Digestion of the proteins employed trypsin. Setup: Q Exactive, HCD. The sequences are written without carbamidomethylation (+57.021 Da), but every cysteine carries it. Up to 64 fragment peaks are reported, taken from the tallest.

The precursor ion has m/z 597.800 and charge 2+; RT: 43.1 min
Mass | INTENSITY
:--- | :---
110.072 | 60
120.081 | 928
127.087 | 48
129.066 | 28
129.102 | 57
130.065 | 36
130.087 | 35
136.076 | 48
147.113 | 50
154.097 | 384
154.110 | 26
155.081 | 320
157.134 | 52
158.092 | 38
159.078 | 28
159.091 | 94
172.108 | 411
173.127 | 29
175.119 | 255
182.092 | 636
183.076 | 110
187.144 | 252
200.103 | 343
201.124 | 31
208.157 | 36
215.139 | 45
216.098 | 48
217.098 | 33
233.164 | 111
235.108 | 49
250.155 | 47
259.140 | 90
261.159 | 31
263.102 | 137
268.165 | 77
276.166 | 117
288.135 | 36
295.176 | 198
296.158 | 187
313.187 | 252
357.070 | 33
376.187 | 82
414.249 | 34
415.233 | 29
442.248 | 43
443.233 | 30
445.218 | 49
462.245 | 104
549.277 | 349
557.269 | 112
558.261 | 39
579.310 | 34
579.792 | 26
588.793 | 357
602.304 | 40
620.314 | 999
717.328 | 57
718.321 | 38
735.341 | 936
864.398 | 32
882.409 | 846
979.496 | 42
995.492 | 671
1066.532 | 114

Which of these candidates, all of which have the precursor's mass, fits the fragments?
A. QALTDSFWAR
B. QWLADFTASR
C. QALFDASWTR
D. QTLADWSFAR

C; QALFDASWTR.

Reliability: high, 99%
Fragment ions:
120.081 → immonium F
158.092 → y1-NH3+
159.078 → internal-AS
159.091 → immonium W
172.108 → a2+
175.119 → y1+
182.092 → b2-H2O+
183.076 → b2-NH3+
200.103 → b2+
233.164 → internal-LF-CO
235.108 → internal-FD-CO
259.140 → y2-NH3+
261.159 → internal-LF
263.102 → internal-FD
276.166 → y2+
288.135 → internal-WT
295.176 → b3-H2O+
296.158 → b3-NH3+
313.187 → b3+
376.187 → internal-LFD
442.248 → b4-H2O+
445.218 → y3-NH3+
462.245 → y3+
549.277 → y4+
557.269 → b5-H2O+
588.793 → p-H2O++
602.304 → y5-H2O+
620.314 → y5+
717.328 → y6-H2O+
718.321 → y6-NH3+
735.341 → y6+
864.398 → y7-H2O+
882.409 → y7+
995.492 → y8+
1066.532 → y9+